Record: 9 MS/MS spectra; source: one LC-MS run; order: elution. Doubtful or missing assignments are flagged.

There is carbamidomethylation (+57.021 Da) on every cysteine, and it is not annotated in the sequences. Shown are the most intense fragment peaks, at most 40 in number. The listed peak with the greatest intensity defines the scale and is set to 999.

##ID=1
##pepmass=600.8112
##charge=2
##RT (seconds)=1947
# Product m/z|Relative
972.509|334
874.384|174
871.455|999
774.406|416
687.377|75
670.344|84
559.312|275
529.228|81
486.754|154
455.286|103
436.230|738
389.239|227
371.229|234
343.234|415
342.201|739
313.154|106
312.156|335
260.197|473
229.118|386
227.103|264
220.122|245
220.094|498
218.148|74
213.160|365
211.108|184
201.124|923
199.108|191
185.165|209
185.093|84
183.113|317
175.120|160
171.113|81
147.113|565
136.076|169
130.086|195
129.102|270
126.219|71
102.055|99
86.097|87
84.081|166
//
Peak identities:
y1: 147.113
y3: 343.234
y5: 559.312
y6: 687.377
y7: 774.406
y8: 871.455
y8++: 436.230
y9: 972.509
y9++: 486.754
b2: 229.118
y1-H2O: 129.102
y1-NH3: 130.086
y6-NH3: 670.344
b2-H2O: 211.108
b3-H2O: 312.156
a1: 102.055
a2: 201.124
internal TP-CO: 171.113
internal PS: 185.093
internal TP: 199.108
internal EP: 227.103
internal PSQ: 313.154
internal PSQSE: 529.228
immonium K-NH3: 84.081
Best candidate: EVTPSQSEPVK (very strong)
Source protein: Protein Obscurin (Obsc, A8DYP0) | Taxon: Drosophila melanogaster | Neutral mass: 1199.608 Da | Order not fixed by the main ion series: E1-V2, S7-E8, P9-V10

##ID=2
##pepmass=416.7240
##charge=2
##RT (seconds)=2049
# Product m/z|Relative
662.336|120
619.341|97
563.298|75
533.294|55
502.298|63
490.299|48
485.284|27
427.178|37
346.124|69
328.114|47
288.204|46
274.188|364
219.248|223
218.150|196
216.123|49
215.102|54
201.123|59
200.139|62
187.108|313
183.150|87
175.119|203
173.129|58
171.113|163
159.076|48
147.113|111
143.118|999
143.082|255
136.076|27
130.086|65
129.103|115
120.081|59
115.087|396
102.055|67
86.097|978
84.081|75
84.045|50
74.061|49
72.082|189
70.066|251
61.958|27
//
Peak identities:
y1: 147.113
y2: 218.150
y5: 533.294
y6: 662.336
b2: 171.113
y1-H2O: 129.103
y1-NH3: 130.086
y2-H2O: 200.139
y2-NH3: 201.123
a2: 143.118
internal EDT-H2O: 328.114
internal EDT: 346.124
immonium V: 72.082
immonium T: 74.061
immonium E-H2O: 84.045
immonium K-NH3: 84.081
immonium L/I: 86.097
immonium E: 102.055
Best candidate: GLEDTVAK (very strong)
Source protein: Kinesin heavy chain (Khc, P17210) | Taxon: Drosophila melanogaster | Neutral mass: 831.433 Da | Order not fixed by the main ion series: G1-L2, D4-V6

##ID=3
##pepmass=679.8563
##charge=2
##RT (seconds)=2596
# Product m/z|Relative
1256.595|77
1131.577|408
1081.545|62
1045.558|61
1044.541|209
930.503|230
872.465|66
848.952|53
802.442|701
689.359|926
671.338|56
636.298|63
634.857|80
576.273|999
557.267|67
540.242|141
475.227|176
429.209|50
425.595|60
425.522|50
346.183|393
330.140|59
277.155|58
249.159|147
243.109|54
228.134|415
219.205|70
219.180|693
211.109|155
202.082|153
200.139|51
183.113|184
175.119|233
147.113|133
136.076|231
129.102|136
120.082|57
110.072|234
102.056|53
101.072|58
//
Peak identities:
y1: 175.119
y3: 346.183
y4: 475.227
y5: 576.273
y6: 689.359
y7: 802.442
y8: 930.503
y9: 1044.541
y10: 1131.577
b2: 228.134
b4: 429.209
b5: 557.267
b2-NH3: 211.109
b5-NH3: 540.242
a2: 200.139
precursor-NH3++: 671.338
internal NS: 202.082
internal NQ: 243.109
internal SNQ: 330.140
immonium Q: 101.072
immonium E: 102.056
Best candidate: LNSNQLITEGNR (very strong)
Source protein: E3 SUMO-protein ligase RanBP2 (Nup358, A0A0B4K7J2) | Taxon: Drosophila melanogaster | Neutral mass: 1357.698 Da | Order not fixed by the main ion series: L1-N2, G10-N11

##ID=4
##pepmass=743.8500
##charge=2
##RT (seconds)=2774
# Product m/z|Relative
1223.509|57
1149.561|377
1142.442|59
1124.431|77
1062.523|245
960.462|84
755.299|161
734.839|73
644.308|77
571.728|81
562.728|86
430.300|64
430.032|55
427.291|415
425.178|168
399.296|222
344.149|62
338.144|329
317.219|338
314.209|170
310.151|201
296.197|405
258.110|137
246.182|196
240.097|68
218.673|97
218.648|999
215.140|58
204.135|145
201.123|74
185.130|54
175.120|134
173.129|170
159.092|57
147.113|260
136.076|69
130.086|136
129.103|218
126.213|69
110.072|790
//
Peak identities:
y1: 147.113
y2: 246.182
y10: 1062.523
y11: 1149.561
b3: 338.144
b4: 425.178
b8: 755.299
b11: 1142.442
b11++: 571.728
y1-H2O: 129.103
y1-NH3: 130.086
b11-H2O: 1124.431
b11-H2O++: 562.728
b12-H2O: 1223.509
a3: 310.151
precursor-H2O++: 734.839
immonium H: 110.072
immonium W: 159.092
Best candidate: [Acetyl]-SAHSGGTDWNSVVK (strong)
Source protein: Protein purity of essence (poe, Q9VLT5) | Taxon: Drosophila melanogaster | Neutral mass: 1485.685 Da | Order not fixed by the main ion series: S1-H3, G5-D8, W9-S11

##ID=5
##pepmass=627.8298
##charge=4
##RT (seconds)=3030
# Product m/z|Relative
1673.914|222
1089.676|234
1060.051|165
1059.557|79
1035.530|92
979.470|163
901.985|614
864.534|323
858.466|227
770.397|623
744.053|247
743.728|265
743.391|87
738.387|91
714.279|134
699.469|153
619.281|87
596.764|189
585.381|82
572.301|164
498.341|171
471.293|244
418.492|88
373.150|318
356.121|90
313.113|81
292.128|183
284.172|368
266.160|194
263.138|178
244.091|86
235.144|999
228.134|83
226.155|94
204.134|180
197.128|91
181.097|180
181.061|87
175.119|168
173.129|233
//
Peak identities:
y2: 284.172
y8: 864.534
y10: 1089.676
y15++: 858.466
y16++: 901.985
y19++: 1059.557
b2: 263.138
y2-H2O: 266.160
a2: 235.144
y19++ M+1: 1060.051
Best candidate: VYQDSISSLEHCPKPVITAVHK (strong)
Source protein: Delta(3,5)-Delta(2,4)-dienoyl-CoA isomerase, mitochondrial (Dmel\CG9577, Q9W5W8) | Taxon: Drosophila melanogaster | Neutral mass: 2507.290 Da | Order not fixed by the main ion series: V1-Y2, D4-I6, S8-C12, P13-K14, P15-V20, H21-K22

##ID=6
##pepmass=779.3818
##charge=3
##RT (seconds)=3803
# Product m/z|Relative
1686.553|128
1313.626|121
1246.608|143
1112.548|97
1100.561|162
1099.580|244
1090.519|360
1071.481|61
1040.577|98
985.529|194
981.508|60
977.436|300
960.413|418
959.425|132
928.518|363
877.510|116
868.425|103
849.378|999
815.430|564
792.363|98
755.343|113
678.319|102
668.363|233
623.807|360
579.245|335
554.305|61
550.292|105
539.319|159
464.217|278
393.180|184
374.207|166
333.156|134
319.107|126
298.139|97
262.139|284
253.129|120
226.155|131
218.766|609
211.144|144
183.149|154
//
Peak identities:
y2: 262.139
y3: 393.180
y4: 464.217
y5: 579.245
y6: 678.319
y7: 792.363
y8: 849.378
y9: 977.436
y10: 1090.519
b2: 226.155
b5: 539.319
b6: 668.363
b7: 815.430
b8: 928.518
b9: 985.529
b10: 1099.580
b10++: 550.292
b11: 1246.608
b11++: 623.807
y9-H2O: 959.425
y9-NH3: 960.413
internal PEA: 298.139
internal GNM[Oxidation]: 319.107
Best candidate: KPEAIEFIGNM[Oxidation]LQGNVDAMDK (very strong)
Source protein: Larval serum protein 1 beta chain (Lsp1beta, P11996) | Taxon: Drosophila melanogaster | Neutral mass: 2335.124 Da | Order not fixed by the main ion series: K1-P2, E3-I5, D20-K21

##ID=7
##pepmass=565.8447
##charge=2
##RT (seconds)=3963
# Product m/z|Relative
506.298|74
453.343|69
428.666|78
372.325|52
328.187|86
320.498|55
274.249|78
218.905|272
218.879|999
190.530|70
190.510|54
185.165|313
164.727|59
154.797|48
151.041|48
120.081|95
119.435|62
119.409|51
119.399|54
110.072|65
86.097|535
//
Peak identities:
y4: 506.298
b3: 328.187
a2: 185.165
immonium L/I: 86.097
Best candidate: VIDLLAPYVK (weak)
Neutral mass: 1129.675 Da

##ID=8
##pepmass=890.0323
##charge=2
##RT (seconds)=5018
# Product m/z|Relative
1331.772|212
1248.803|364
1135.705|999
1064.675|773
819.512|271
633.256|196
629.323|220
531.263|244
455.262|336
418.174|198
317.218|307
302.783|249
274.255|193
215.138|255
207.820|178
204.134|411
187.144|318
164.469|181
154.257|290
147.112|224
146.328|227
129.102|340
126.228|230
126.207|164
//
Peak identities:
y1: 147.112
y2: 204.134
y3: 317.218
y10: 1064.675
y11: 1135.705
y12: 1248.803
b2: 215.138
b5: 531.263
y1-H2O: 129.102
b13-H2O: 1331.772
a2: 187.144
internal TANM: 418.174
Best candidate: LTANMIAGHLLLTLLGK (strong)
Source protein: ATP synthase subunit a (atp6, B6E0P6) | Taxon: Drosophila melanogaster | Neutral mass: 1778.050 Da | Order not fixed by the main ion series: L1-T2, A3-M5, G8-L14

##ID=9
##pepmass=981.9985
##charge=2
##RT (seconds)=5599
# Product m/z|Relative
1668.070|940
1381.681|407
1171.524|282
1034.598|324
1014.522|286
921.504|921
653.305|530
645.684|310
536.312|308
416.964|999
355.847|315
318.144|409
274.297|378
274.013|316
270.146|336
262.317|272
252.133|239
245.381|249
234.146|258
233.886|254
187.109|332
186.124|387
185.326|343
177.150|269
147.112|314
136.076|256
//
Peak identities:
y1: 147.112
y4: 536.312
y8: 921.504
y9: 1034.598
y12: 1381.681
b2: 187.109
b3-H2O: 270.146
Best candidate: VSTFFSEMLSAVQFIEK (strong)
Neutral mass: 1961.982 Da | Order not fixed by the main ion series: V1-S2, T3-F5, S6-M8, S10-Q13, F14-E16

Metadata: Species of origin: Drosophila melanogaster. Experimental condition: material: flight muscle. The proteins were cleaved with trypsin. Mass spectrometer Q Exactive HF, fragmentation HCD.